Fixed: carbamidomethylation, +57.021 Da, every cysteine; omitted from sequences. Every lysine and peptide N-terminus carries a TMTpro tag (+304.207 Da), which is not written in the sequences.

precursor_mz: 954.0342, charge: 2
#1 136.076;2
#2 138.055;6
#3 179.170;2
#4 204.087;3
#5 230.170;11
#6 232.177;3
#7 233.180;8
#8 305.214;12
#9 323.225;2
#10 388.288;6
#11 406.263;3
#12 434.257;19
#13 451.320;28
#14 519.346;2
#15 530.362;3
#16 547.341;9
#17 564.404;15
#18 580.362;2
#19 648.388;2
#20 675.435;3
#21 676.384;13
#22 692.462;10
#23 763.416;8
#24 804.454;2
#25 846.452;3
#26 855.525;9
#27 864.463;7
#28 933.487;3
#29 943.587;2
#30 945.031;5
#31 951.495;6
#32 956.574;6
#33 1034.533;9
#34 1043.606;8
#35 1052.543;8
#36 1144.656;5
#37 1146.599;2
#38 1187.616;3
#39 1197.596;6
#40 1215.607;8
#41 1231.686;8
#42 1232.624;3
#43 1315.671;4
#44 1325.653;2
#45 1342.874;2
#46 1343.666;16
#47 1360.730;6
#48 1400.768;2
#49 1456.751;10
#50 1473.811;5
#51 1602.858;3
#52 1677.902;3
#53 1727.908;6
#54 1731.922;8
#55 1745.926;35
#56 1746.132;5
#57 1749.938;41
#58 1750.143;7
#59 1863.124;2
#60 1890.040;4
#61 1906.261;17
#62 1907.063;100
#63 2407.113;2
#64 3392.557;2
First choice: EIESTSTYQLK [0.99]
Modifications: only the fixed ones
Molecular formula: C72[13C]14H141N15[15N]4O28
Mass error: -0.3 ppm
Bond coverage: 10 of 10
Taxon: Rattus norvegicus
Observed mass: 1906.054 Da
Order taken from the database: none
What each peak is: immonium Y (136.076), tag ion (305.214), a_1 (406.263), b_1 (434.257), y_1 (451.320), a_2 (519.346), b_2 (547.341), y_2 (564.404), a_3 (648.388), y_3-NH3 (675.435), b_3 (676.384), y_3 (692.462), b_4 (763.416), b_5-H2O (846.452), y_4 (855.525), b_5 (864.463), b_6-H2O (933.487), parent-H2O 2+ (945.031), b_6 (951.495), y_5 (956.574), b_7-H2O (1034.533), y_6 (1043.606), b_7 (1052.543), y_7 (1144.656), a_8 (1187.616), b_8-H2O (1197.596), b_8 (1215.607), y_8 (1231.686), a_9 (1315.671), b_9-H2O (1325.653), b_9 (1343.666), y_9 (1360.730), b_10 (1456.751), y_10 (1473.811), parent (1907.063)

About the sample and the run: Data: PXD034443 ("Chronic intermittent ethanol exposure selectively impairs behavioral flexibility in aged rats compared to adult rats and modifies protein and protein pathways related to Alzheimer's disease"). The analysed material came from Rattus norvegicus. The sample: material: hippocampus; time: aged (70 weeks old at start); tmt mix: ethanol gavage and water gavage rats; fraction: 22. Digested with trypsin. MS instrument: Q Exactive HF.